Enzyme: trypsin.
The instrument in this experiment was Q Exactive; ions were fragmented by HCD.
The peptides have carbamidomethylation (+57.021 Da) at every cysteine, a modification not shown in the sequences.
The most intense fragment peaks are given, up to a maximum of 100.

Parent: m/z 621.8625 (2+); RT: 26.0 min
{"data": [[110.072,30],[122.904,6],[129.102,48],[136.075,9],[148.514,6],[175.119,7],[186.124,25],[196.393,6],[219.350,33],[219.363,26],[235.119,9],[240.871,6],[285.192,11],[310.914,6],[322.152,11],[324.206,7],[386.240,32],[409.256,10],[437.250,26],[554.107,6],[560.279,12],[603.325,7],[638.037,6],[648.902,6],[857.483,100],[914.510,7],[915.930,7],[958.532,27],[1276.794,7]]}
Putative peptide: VGKTPSATAALAR
Confidence: strong, 90%
Modified residues: none
Calculated monoisotopic mass: 1241.7092 Da
Measured neutral mass: 1241.710 Da
Stretches of unproven order: V1-K3, P5-A12
Peak identities: y9 (857.483) | a2 (129.102) | b4 (386.240) | y10 (958.532) | internal-GK (186.124) | b3 (285.192) | y1 (175.119)